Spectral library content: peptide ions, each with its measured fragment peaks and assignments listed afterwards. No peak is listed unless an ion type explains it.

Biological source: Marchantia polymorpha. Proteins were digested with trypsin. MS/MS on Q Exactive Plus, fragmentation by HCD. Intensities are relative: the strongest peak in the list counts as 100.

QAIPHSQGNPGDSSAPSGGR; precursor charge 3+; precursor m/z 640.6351
101.07 -> I=10 <a1>
110.07 -> I=5 <imm(H)>
155.08 -> I=11 <int. PG>
169.10 -> I=5 <int. AP>
172.11 -> I=7 <a2>
175.12 -> I=8 <y1>
182.09 -> I=12 <b2-H2O>
200.10 -> I=18 <b2>
237.13 -> I=22 <y5²⁺>
270.11 -> I=35 <int. PGD>
289.16 -> I=6 <y3>
295.18 -> I=14 <b3-H2O>
296.16 -> I=9 <b3-NH3>
313.19 -> I=15 <b3>
357.14 -> I=11 <int. PGDS>
376.19 -> I=6 <y4>
458.22 -> I=15 <b9-H2O²⁺>
467.23 -> I=6 <b9²⁺>
473.25 -> I=100 <y5>
485.22 -> I=7 <y11-H2O²⁺>
494.23 -> I=46 <y11²⁺>
529.29 -> I=6 <b5-H2O>
544.28 -> I=26 <y6>
592.77 -> I=10 <b12-H2O²⁺>
621.27 -> I=16 <int. PHSQGN>
631.32 -> I=32 <y7>
718.35 -> I=27 <y8>
802.39 -> I=7 <b8-NH3>
804.36 -> I=12 <y17²⁺>
833.38 -> I=26 <y9>
890.40 -> I=26 <y10>
915.44 -> I=12 <b9-H2O>
916.43 -> I=45 <b9-NH3>
933.44 -> I=17 <b9>
969.45 -> I=6 <y11-H2O>
987.44 -> I=19 <y11>
Confidence in the match: 99%

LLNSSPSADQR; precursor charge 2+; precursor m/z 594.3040
174.09 -> I=4 <int. NS-CO>
175.12 -> I=7 <y1>
199.18 -> I=78 <a2>
202.08 -> I=14 <int. NS>
227.17 -> I=37 <b2>
228.13 -> I=8 <int. LN>
271.10 -> I=7 <int. NSS-H2O>
289.11 -> I=3 <int. NSS>
297.15 -> I=3 <int. LNS-H2O>
303.18 -> I=51 <y2>
315.16 -> I=3 <int. LNS>
337.16 -> I=8 <y6²⁺>
341.22 -> I=10 <b3>
371.15 -> I=3 <int. PSAD>
371.68 -> I=5 <y7-H2O²⁺>
380.68 -> I=2 <y7²⁺>
418.20 -> I=3 <y3>
428.25 -> I=4 <b4>
472.21 -> I=4 <y4-NH3>
497.27 -> I=4 <b5-H2O>
529.25 -> I=3 <y10-NH3²⁺>
576.28 -> I=7 <y5>
585.79 -> I=3 <prec-NH3²⁺>
673.32 -> I=100 <y6>
760.36 -> I=33 <y7>
847.39 -> I=33 <y8>
943.41 -> I=6 <y9-H2O>
944.40 -> I=13 <y9-NH3>
961.43 -> I=77 <y9>
1074.52 -> I=4 <y10>
Confidence in the match: 99%

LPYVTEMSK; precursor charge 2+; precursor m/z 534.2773
102.06 -> I=9 <imm(E)>
104.05 -> I=5 <imm(M)>
129.10 -> I=21 <y1-H2O>
130.09 -> I=10 <y1-NH3>
136.08 -> I=45 <imm(Y)>
147.11 -> I=18 <y1>
173.13 -> I=4 <int. VT-CO>
183.15 -> I=28 <a2>
201.12 -> I=4 <int. VT>
211.14 -> I=22 <b2>
231.10 -> I=3 <int. TE>
233.13 -> I=42 <int. PY-CO>
234.15 -> I=11 <y2>
235.14 -> I=6 <int. YV-CO>
261.12 -> I=31 <int. PY>
263.14 -> I=5 <int. YV>
330.16 -> I=3 <int. VTE>
360.19 -> I=11 <int. PYV>
365.18 -> I=13 <y3>
374.21 -> I=4 <b3>
468.73 -> I=3 <y8-H2O²⁺>
477.73 -> I=100 <y8²⁺>
493.23 -> I=4 <int. YVTE>
494.23 -> I=7 <y4>
590.28 -> I=5 <int. PYVTE>
595.27 -> I=42 <y5>
694.34 -> I=57 <y6>
721.32 -> I=6 <int. PYVTEM>
839.39 -> I=3 <y7-H2O>
857.41 -> I=65 <y7>
954.46 -> I=25 <y8>
Confidence in the match: 99%

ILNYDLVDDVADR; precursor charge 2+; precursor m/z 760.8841
136.08 -> I=13 <imm(Y)>
143.12 -> I=3 <int. VA-CO>
171.11 -> I=3 <int. VA>
175.12 -> I=44 <y1>
185.16 -> I=5 <int. LV-CO>
199.18 -> I=100 <a2>
200.14 -> I=6 <int. LN-CO>
201.12 -> I=4 <int. DL-CO>
213.16 -> I=5 <int. LV>
227.17 -> I=71 <b2>
228.13 -> I=26 <int. LN>
229.12 -> I=3 <int. DL>
250.12 -> I=35 <int. NY-CO>
278.11 -> I=24 <int. NY>
279.09 -> I=3 <int. YD>
290.15 -> I=6 <y2>
341.22 -> I=50 <b3>
344.16 -> I=3 <y3-NH3>
361.18 -> I=13 <y3>
391.20 -> I=6 <int. LNY>
392.18 -> I=6 <int. YDL>
393.14 -> I=22 <int. NYD>
460.25 -> I=31 <y4>
476.29 -> I=6 <a4>
504.28 -> I=4 <b4>
506.22 -> I=14 <int. LNYD>
575.28 -> I=33 <y5>
601.30 -> I=3 <b5-H2O>
602.28 -> I=7 <b5-NH3>
619.31 -> I=12 <b5>
690.30 -> I=60 <y6>
732.39 -> I=4 <b6>
789.37 -> I=72 <y7>
902.46 -> I=59 <y8>
999.46 -> I=2 <y9-H2O>
1000.45 -> I=3 <y9-NH3>
1017.48 -> I=88 <y9>
1180.55 -> I=52 <y10>
1277.57 -> I=12 <y11-NH3>
1294.59 -> I=78 <y11>
1390.64 -> I=3 <y12-NH3>
1407.68 -> I=9 <y12>
Confidence in the match: 99%

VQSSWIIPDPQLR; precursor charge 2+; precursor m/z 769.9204
101.07 -> I=7 <imm(Q)>
159.09 -> I=6 <imm(W)>
175.12 -> I=10 <y1>
183.15 -> I=7 <int. IP-CO>
211.11 -> I=7 <b2-NH3>
211.14 -> I=10 <int. IP>
216.10 -> I=3 <int. QS>
226.12 -> I=19 <int. PQ>
228.13 -> I=29 <b2>
287.17 -> I=3 <a3>
297.15 -> I=4 <b3-H2O>
315.17 -> I=14 <b3>
343.14 -> I=8 <int. SSW-H2O>
361.15 -> I=9 <int. SSW>
384.19 -> I=7 <b4-H2O>
474.23 -> I=9 <int. SSWI>
489.20 -> I=3 <int. QSSW>
496.29 -> I=3 <y4-NH3>
513.31 -> I=100 <y4>
560.28 -> I=4 <a5>
570.27 -> I=4 <b5-H2O>
588.27 -> I=4 <b5>
683.34 -> I=8 <b6-H2O>
725.39 -> I=73 <y6>
838.47 -> I=40 <y7>
951.56 -> I=33 <y8>
1008.51 -> I=3 <b9-H2O>
1294.68 -> I=5 <y11-NH3>
1311.70 -> I=31 <y11>
Confidence in the match: 99%

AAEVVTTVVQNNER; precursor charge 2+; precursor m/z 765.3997
102.06 -> I=7 <imm(E)>
115.09 -> I=12 <a2>
143.08 -> I=41 <b2>
171.15 -> I=4 <int. VV-CO>
173.09 -> I=3 <int. AE-CO>
175.12 -> I=11 <y1>
183.11 -> I=6 <int. VT-H2O>
199.14 -> I=4 <int. VV>
201.09 -> I=6 <int. AE>
201.12 -> I=10 <int. VT>
229.12 -> I=11 <int. EV>
244.13 -> I=5 <a3>
272.12 -> I=81 <b3>
282.18 -> I=2 <int. VVT-H2O>
300.15 -> I=10 <int. AEV>
300.19 -> I=2 <int. VVT>
304.16 -> I=3 <y2>
310.17 -> I=2 <int. EVV-H2O>
328.19 -> I=3 <int. EVV>
343.20 -> I=21 <a4>
353.18 -> I=2 <b4-H2O>
371.19 -> I=58 <b4>
399.22 -> I=5 <int. AEVV>
401.24 -> I=2 <int. VVTT>
418.21 -> I=4 <y3>
442.26 -> I=9 <a5>
452.25 -> I=2 <b5-H2O>
470.26 -> I=16 <b5>
515.22 -> I=3 <y4-NH3>
532.25 -> I=15 <y4>
553.30 -> I=6 <b6-H2O>
571.30 -> I=6 <b6>
642.30 -> I=2 <y5-H2O>
643.28 -> I=5 <y5-NH3>
654.34 -> I=9 <b7-H2O>
660.30 -> I=26 <y5>
672.36 -> I=3 <b7>
742.35 -> I=3 <y6-NH3>
753.41 -> I=4 <b8-H2O>
759.37 -> I=68 <y6>
841.41 -> I=2 <y7-NH3>
858.44 -> I=33 <y7>
942.47 -> I=2 <y8-NH3>
959.49 -> I=47 <y8>
1042.52 -> I=2 <y9-H2O>
1043.51 -> I=7 <y9-NH3>
1060.54 -> I=100 <y9>
1141.60 -> I=3 <y10-H2O>
1159.60 -> I=53 <y10>
1258.67 -> I=9 <y11>
Confidence in the match: 99%